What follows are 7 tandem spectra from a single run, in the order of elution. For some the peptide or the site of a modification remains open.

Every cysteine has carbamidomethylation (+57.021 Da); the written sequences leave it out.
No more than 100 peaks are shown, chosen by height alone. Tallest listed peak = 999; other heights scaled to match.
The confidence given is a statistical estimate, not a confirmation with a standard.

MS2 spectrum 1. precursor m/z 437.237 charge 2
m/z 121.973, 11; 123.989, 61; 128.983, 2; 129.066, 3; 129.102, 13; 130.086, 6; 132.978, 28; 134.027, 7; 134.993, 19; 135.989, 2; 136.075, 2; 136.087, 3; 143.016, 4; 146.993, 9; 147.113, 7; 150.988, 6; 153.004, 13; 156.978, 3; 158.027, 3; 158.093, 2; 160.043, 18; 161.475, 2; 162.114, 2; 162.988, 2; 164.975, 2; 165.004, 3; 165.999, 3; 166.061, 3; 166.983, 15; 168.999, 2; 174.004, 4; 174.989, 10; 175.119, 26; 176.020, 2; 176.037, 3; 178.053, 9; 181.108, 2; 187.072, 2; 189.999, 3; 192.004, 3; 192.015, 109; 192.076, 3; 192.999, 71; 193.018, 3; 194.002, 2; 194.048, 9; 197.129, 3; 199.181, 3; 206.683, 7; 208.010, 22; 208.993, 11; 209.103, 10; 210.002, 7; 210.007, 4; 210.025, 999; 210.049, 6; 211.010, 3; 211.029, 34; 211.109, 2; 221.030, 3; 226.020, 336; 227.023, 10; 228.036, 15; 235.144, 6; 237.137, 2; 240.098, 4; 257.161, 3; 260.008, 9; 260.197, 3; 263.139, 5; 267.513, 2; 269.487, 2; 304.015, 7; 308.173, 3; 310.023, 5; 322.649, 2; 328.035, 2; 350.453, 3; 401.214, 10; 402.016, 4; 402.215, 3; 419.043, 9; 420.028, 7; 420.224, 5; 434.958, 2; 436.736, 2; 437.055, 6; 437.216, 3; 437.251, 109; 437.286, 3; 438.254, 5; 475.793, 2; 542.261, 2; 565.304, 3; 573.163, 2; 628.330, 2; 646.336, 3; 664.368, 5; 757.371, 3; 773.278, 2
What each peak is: -
Candidates, best first: no reliable match

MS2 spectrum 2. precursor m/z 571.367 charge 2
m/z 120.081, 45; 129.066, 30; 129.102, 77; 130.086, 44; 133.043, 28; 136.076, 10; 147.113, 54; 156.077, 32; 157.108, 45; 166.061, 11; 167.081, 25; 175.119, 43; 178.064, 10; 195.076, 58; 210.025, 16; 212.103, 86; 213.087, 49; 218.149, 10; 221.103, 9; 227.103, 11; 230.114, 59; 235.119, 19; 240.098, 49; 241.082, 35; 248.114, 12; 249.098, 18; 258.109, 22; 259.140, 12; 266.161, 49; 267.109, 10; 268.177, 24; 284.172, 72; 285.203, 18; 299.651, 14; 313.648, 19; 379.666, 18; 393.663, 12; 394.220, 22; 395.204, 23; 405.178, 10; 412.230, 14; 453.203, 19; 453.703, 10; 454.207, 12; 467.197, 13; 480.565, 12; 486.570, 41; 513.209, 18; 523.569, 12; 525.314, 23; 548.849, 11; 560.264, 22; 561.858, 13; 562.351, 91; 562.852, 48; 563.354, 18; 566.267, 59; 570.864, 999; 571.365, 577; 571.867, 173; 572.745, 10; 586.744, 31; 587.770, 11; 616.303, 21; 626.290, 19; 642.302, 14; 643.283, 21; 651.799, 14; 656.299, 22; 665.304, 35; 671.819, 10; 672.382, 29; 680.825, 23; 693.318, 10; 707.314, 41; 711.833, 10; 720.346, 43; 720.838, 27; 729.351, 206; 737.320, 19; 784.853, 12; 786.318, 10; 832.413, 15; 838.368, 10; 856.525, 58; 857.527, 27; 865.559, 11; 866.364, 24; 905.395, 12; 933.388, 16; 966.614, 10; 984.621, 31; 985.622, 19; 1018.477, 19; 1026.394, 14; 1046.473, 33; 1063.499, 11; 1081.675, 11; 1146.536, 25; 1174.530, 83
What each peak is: y1 +R = 175.12 | y8 = 856.53 | y9 +K = 984.62 | b2 +RK = 285.20 | b8 = 865.56 | b9 +T = 966.61 | y1-H2O = 157.11 | y2-NH3 = 259.14 | b2-NH3 = 268.18 | precursor-H2O^2 = 561.86 | precursor-NH3^2 = 562.35 | precursor^2 = 570.86 | precursor-NH3^2 13C = 562.85 | precursor-NH3^2 13C2 = 563.35 | precursor^2 13C = 571.37 | precursor^2 13C2 = 571.87 | y8 13C = 857.53 | y9 13C = 985.62
Candidates, best first:
#1 RKPLSLGITR at M+1 (confidence 80%)
#2 none of these (confidence 20%)

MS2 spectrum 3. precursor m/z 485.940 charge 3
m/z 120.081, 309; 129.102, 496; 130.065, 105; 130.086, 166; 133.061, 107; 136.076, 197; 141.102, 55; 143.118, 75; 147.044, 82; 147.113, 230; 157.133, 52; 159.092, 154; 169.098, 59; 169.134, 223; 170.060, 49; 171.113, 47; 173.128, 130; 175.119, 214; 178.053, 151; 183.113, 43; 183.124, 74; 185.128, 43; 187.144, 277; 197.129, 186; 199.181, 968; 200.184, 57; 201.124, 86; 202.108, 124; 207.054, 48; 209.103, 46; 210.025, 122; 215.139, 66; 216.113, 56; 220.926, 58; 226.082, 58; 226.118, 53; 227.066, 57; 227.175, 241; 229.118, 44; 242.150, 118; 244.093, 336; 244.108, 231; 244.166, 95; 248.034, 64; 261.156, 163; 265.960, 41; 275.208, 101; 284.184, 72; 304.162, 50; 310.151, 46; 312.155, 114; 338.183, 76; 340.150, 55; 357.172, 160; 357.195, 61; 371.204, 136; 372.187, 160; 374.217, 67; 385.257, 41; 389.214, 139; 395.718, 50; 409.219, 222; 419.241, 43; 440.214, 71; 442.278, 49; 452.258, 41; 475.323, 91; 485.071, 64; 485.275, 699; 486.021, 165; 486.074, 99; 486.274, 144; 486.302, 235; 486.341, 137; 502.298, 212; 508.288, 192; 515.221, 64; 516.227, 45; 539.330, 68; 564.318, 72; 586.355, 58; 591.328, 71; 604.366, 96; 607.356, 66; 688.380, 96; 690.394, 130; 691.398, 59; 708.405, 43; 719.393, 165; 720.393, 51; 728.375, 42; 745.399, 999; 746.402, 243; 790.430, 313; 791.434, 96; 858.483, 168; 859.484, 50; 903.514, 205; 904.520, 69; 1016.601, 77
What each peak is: y1 +K = 147.11 | y2 +K = 275.21 | y4 +SL = 475.32 | y5 +E = 604.37 | y6 +D = 719.39 | y7 +A = 790.43 | y7^2 = 395.72 | y8 +L = 903.51 | y8^2 = 452.26 | y9 +L = 1016.60 | b2 +TI = 215.14 | b3 +D(-18.01) = 312.16 | b4 +Q = 440.21 | y1-H2O = 129.10 | y1-NH3 = 130.09 | y5-H2O = 586.36 | y10-NH3^2 = 564.32 | b2-H2O = 197.13 | a2 = 187.14 | y6 13C = 720.39 | y7 13C = 791.43 | y8 13C = 904.52
Candidates, best first:
#1 TID(-18.01)QLLADESLKK (confidence 55%)
#2 T(-18.01)IDQLLADESLKK (confidence 35%)
Positional isomers that this scan does not fully resolve.
Organism: Homo sapiens

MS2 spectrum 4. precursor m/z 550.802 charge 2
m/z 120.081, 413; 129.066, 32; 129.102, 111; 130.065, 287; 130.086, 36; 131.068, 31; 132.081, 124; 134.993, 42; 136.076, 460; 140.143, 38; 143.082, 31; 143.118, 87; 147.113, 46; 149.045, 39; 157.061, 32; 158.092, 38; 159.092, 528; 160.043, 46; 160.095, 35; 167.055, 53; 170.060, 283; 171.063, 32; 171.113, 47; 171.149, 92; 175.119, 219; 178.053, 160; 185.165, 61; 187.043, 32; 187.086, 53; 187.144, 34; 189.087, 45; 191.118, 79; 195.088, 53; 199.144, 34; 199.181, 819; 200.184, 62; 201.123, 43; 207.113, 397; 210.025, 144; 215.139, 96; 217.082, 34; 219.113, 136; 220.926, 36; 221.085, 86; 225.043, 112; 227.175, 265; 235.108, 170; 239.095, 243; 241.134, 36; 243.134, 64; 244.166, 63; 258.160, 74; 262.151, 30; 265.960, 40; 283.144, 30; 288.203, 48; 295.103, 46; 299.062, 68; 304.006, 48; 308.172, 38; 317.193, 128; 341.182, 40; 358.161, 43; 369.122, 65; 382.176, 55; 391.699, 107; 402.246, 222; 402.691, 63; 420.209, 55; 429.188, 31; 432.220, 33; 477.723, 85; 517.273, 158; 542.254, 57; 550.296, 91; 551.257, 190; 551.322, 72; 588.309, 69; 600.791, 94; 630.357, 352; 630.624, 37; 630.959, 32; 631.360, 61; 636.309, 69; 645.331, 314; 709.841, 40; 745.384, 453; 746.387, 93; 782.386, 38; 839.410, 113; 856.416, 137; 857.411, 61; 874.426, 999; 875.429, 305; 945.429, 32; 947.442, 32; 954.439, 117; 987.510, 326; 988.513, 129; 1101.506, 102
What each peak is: y1 +R = 175.12 | y2 +I = 288.20 | y3 +N = 402.25 | y4 +D = 517.27 | y5 +L = 630.36 | y6 +D = 745.38 | y7 +E = 874.43 | y8 +L = 987.51 | b2 +IL = 227.18 | y1-NH3 = 158.09 | y7-H2O = 856.42 | a2 = 199.18 | internal-LED = 358.16 | a2 13C = 200.18 | y5 13C = 631.36 | y6 13C = 746.39 | y7 13C = 875.43 | y8 13C = 988.51
Candidates, best first:
#1 ILEDLDNIR (confidence 99%)
Modified residues: none
Chemical formula: C47H81N13O17
Organism: Homo sapiens
Termini: one end was not made by the enzyme

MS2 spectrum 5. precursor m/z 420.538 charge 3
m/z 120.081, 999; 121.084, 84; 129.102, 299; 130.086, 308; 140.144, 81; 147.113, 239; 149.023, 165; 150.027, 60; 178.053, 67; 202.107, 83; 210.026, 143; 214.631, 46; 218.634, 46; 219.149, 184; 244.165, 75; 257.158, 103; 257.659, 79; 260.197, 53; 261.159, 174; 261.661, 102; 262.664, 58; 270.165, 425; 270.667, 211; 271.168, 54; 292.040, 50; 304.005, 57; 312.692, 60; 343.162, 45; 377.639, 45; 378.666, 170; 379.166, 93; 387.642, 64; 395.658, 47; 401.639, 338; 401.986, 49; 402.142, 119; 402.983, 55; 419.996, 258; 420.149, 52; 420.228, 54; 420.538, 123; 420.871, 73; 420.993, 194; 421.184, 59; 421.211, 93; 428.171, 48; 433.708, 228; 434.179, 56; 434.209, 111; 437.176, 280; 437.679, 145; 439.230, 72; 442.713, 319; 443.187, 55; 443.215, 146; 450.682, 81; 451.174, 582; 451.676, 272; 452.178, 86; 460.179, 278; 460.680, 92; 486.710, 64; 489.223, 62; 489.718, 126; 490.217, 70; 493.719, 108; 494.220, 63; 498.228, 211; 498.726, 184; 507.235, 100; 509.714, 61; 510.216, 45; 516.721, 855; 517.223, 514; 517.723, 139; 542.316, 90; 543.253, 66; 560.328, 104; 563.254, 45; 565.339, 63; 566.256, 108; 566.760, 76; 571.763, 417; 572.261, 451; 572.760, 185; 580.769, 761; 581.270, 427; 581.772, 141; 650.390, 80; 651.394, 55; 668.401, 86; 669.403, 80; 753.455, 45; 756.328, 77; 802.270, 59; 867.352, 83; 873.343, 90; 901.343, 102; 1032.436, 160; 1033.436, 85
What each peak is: y1 +K = 147.11 | y2 +L = 260.20 | y8^2 = 442.71 | y9^2 +E = 507.24 | y10^2 +F = 580.77 | b8 = 901.34 | y1-H2O = 129.10 | y1-NH3 = 130.09 | y8-H2O^2 = 433.71 | y9-H2O^2 = 498.23 | y10-H2O^2 = 571.76 | y10-NH3^2 = 572.26 | a2 = 219.15 | a8 = 873.34 | precursor^3 = 420.54 | immonium F = 120.08 | immonium F 13C = 121.08 | precursor^3 13C = 420.87 | y8-H2O^2 13C = 434.21 | y8^2 13C = 443.22 | y9-H2O^2 13C = 498.73 | y10-NH3^2 13C = 572.76 | y10^2 13C = 581.27 | y10^2 13C2 = 581.77
Candidates, best first:
#1 VFEFGGPEVLK, carrying a calcium ion in place of two protons (+37.947 Da) at an undetermined site (confidence 90%)
Organism: Homo sapiens

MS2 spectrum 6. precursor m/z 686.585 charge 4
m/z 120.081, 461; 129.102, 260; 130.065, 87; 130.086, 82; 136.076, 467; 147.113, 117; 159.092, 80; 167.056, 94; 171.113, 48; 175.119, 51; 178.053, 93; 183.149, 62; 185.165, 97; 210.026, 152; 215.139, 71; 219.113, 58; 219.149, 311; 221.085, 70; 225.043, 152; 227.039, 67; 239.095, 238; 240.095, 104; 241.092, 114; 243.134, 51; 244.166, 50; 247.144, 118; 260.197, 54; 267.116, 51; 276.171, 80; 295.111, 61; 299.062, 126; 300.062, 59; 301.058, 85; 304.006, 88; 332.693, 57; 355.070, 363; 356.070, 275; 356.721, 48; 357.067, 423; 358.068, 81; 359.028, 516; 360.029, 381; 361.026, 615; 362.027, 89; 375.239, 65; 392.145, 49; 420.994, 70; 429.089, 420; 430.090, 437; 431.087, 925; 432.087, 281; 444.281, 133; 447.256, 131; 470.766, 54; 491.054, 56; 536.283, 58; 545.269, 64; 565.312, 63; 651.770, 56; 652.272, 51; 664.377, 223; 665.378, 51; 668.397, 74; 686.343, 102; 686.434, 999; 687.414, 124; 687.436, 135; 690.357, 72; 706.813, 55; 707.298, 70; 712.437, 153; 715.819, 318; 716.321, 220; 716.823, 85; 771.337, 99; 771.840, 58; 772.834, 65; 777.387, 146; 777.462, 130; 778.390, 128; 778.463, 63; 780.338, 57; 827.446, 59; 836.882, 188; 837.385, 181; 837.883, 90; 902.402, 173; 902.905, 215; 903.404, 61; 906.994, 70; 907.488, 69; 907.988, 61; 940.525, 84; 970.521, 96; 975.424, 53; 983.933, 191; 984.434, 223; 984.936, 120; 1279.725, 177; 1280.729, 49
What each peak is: y1 +K = 147.11 | y2 +L = 260.20 | y11^2 = 715.82 | y12^2 +E = 780.34 | y13^2 +I = 836.88 | y14^2 +M = 902.40 | y15^2 +Y = 983.93 | b5 = 565.31 | b6 +V = 664.38 | b6^2 = 332.69 | b7 +I = 777.46 | b8 +Y = 940.53 | b8^2 = 470.77 | b9^2 +M = 536.28 | y1-H2O = 129.10 | y1-NH3 = 130.09 | y11-H2O^2 = 706.81 | y12-H2O^2 = 771.34 | y15-NH3^2 = 975.42 | immonium Y = 136.08 | b6 13C = 665.38 | y11^2 13C = 716.32 | y11^2 13C2 = 716.82 | y12-H2O^2 13C = 771.84 | b7 13C = 778.46 | y13^2 13C = 837.39 | y13^2 13C2 = 837.88 | y14^2 13C = 902.91 | y14^2 13C2 = 903.40 | y15^2 13C = 984.43 | y15^2 13C2 = 984.94
Candidates, best first:
#1 KHGLEVIYMIEPIDEYCVQQLK with a calcium ion in place of two protons (+37.947 Da) (unlocalised) (confidence 40%)
#2 none of these (confidence 60%)

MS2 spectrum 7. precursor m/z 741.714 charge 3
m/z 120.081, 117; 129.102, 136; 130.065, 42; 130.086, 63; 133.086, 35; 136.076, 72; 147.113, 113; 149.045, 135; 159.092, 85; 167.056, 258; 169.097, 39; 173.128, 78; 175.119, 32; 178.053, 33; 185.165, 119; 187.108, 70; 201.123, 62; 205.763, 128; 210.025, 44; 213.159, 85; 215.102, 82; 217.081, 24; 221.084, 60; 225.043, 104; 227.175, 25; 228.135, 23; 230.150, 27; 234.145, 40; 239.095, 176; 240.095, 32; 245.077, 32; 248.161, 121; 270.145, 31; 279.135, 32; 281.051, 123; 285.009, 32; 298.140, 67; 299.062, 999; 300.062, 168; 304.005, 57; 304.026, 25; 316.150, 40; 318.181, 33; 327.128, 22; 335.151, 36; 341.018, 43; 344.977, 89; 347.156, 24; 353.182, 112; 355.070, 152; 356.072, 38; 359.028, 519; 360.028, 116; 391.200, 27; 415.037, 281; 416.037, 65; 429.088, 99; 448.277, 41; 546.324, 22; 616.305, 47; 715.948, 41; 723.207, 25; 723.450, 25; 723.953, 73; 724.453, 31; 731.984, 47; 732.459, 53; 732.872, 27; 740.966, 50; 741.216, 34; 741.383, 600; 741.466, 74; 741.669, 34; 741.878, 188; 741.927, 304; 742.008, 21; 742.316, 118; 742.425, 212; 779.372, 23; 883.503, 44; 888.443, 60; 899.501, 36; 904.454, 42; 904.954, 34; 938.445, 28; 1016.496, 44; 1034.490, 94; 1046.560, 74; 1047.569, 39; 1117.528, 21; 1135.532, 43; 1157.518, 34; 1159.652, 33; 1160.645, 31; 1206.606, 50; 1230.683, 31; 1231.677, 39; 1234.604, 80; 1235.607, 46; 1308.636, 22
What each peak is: y1 +K = 147.11 | y2 +S = 234.15 | y5 +QLA = 546.32 | y8 +SHI = 883.50 | y9 +Y = 1046.56 | y10 +L = 1159.65 | y11 +A = 1230.68 | y15^2 = 904.45 | b2 +VD = 215.10 | b3 +T = 316.15 | y1-H2O = 129.10 | y1-NH3 = 130.09 | y4-NH3^2 = 201.12 | b3-H2O = 298.14 | a2 = 187.11 | immonium F = 120.08 | immonium Y = 136.08 | immonium W = 159.09 | y15^2 13C = 904.95 | y9 13C = 1047.57 | y11 13C = 1231.68
Candidates, best first:
#1 VDTVEDFWALYSHIQLASK at M+1 (confidence 98%)
Modified residues: none
Chemical formula: C103H152N24O31
Organism: Homo sapiens

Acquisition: Biological source: Homo sapiens. Digestion enzyme: trypsin. Note that the data were acquired on Q Exactive HF with HCD fragmentation.